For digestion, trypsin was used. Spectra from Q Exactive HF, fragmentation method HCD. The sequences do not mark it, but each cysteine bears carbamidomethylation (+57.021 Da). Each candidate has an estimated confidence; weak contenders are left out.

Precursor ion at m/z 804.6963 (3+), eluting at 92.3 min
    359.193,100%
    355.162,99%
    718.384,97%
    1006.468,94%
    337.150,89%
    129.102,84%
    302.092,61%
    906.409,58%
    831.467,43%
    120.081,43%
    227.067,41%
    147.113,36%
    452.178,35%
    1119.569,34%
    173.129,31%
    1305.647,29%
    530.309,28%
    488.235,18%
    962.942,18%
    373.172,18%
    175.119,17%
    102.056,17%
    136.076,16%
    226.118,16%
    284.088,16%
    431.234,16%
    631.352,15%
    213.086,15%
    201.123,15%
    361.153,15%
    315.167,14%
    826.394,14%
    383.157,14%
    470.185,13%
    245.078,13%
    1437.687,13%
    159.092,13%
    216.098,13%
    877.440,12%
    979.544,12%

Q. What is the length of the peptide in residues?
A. Residues: 20.

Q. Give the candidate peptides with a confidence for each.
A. EDGVSLCSQMWLENFKEPDK
Confidence in the match: firm

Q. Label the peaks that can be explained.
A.
147.113,y1
359.193,y3
488.235,y4
877.440,y7
1119.569,y9
1305.647,y10
826.394,y13^2+
906.409,y14^2+
245.078,b2
962.942,b16^2+
129.102,y1-H2O
227.067,b2-H2O
284.088,b3-H2O
383.157,b4-H2O
470.185,b5-H2O
102.056,a1
173.129,internal SL-CO
201.123,internal SL
213.086,internal PD
216.098,internal SQ
361.153,internal SLC
120.081,imm(F)
159.092,imm(W)

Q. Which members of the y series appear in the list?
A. y1, y3, y4, y7, y9, y10, y13 and y14.

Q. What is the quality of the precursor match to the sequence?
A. Error in ppm: -4.3 (calculated m/z 804.6997).

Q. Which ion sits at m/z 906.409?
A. The peak at m/z 906.409 comes from y14^2+, that is, the last 14 residues (CSQMWLENFKEPDK), charge 2+.

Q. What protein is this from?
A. Nuclear intron maturase 2, mitochondrial (NMAT2, Q9FJR9), residues 72 to 91 (shared; other genes: 1).